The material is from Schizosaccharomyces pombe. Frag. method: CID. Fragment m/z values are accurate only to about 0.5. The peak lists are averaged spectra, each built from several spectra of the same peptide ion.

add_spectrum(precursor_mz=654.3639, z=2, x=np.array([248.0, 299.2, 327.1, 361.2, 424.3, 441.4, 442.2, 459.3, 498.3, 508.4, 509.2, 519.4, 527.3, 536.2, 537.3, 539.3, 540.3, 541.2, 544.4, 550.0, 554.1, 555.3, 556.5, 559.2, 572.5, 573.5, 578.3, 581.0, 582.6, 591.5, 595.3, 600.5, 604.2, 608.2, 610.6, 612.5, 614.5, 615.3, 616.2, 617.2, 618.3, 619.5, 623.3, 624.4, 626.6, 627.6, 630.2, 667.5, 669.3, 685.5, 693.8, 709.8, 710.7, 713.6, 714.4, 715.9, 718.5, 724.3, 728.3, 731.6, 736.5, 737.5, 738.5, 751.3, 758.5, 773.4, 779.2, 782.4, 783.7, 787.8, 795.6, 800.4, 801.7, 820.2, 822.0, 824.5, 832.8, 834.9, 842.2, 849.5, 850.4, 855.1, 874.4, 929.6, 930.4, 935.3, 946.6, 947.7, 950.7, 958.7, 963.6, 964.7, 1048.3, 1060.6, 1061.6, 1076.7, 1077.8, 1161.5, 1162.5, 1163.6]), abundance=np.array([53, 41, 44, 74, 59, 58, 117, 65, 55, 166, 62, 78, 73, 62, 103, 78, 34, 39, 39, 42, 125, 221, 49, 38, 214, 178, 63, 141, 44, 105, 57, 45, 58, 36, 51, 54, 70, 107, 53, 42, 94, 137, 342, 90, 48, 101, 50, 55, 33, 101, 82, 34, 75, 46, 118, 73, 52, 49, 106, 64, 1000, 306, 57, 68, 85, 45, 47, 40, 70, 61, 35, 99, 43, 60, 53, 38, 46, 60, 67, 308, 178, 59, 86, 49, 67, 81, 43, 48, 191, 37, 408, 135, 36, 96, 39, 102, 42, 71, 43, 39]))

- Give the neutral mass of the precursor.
  It comes to 1306.713 Da, via (m/z − 1.00728) × 2.

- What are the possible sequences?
  1. SGSLNILDFITK (very high)

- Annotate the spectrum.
  736.5 = y6, 963.6 = y8, 623.3 = y5, 849.5 = y7, 737.5 = y6 M+1, 555.3 = b6-NH3, 572.5 = b6, 850.4 = y7 M+1, 508.4 = y4, 964.7 = y8 M+1, 442.2 = b5-NH3, 1076.7 = y9, 685.5 = b7, 800.4 = b8, 1060.6 = b10, 624.4 = y5 M+1, 361.2 = y3, 459.3 = b5, 509.2 = y4 M+1, 441.4 = b5-H2O, 667.5 = b7-H2O, 718.5 = y6-H2O, 929.6 = b9-H2O, 946.6 = y8-NH3, 1077.8 = y9 M+1, 782.4 = b8-H2O, 1061.6 = b10 M+1

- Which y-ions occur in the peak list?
  y3, y4, y5, y6, y7, y8 and y9.

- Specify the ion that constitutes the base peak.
  Ion y6 is the peak at m/z 736.5: the last 6 residues (LDFITK), charge 1+.